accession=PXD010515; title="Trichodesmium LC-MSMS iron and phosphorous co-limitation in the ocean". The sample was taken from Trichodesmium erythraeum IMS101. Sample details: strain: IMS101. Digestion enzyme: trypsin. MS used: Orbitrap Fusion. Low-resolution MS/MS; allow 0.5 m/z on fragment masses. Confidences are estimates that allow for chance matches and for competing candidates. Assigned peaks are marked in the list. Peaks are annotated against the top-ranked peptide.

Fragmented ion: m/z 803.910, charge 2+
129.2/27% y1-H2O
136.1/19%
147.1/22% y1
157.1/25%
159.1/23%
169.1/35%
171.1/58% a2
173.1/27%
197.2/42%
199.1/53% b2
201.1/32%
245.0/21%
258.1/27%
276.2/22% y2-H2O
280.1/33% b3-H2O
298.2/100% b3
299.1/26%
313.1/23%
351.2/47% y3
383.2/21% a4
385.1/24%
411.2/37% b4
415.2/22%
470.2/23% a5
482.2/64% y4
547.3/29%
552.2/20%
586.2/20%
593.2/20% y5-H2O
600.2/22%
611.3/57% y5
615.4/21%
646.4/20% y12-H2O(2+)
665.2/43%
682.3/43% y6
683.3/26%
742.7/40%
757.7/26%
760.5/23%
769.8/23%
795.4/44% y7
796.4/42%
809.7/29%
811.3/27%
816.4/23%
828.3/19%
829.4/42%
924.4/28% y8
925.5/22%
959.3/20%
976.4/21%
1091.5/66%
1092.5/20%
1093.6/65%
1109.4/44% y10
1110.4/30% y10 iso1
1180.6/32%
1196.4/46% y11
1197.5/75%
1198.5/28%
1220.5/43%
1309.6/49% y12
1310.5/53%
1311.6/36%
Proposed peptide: TPVLSGQELAEMGFK (99%)
Molecular formula: C71H115N17O23S; Calculated mass: 1605.8072 Da; Bond coverage: 11 of 14; From protein: 2-methylisocitrate lyase (Tery_4268, Q10WV9); Species: Trichodesmium erythraeum